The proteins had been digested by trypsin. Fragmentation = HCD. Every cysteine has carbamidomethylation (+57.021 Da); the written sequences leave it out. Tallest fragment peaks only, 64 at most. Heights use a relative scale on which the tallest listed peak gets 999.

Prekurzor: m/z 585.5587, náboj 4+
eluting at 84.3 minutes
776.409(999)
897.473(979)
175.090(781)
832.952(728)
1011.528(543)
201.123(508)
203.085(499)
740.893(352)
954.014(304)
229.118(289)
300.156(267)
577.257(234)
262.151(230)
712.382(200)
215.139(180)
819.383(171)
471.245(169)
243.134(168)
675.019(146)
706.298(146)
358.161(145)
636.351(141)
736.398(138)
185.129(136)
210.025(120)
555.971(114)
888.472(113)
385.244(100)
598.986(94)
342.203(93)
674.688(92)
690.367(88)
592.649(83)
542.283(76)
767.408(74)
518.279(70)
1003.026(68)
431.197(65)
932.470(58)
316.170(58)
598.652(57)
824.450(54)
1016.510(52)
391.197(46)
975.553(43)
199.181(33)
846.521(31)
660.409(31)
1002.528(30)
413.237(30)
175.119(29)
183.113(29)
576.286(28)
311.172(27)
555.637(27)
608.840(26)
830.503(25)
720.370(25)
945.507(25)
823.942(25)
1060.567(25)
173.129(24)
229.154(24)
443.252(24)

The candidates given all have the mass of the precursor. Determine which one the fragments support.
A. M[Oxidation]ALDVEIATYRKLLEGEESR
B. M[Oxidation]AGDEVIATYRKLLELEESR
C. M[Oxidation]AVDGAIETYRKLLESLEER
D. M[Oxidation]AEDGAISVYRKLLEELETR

Candidate A, M[Oxidation]ALDVEIATYRKLLEGEESR. Match counts for b and y ions: 16 for A, 3 for B, 8 for C and 2 for D.

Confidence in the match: good, 90%
Peaks accounted for: 175.12 y(1)+ | 262.15 y(2)+ | 391.20 y(3)+ | 577.26 y(5)+ | 706.30 y(6)+ | 819.38 y(7)+ | 932.47 y(8)+ | 1060.57 y(9)+ | 608.84 y(10)++ | 690.37 y(11)++ | 740.89 y(12)++ | 776.41 y(13)++ | 832.95 y(14)++ | 555.64 y(14)+++ | 897.47 y(15)++ | 598.65 y(15)+++ | 767.41 y(13)-H2O++ | 823.94 y(14)-H2O++ | 888.47 y(15)-H2O++ | 185.13 internal AL | 201.12 internal LD-CO | 215.14 internal EI-CO | 229.12 internal LD | 243.13 internal EI | 300.16 internal ALD | 342.20 internal VEI | 413.24 internal VEIA | 598.99 y(15)+++ isotope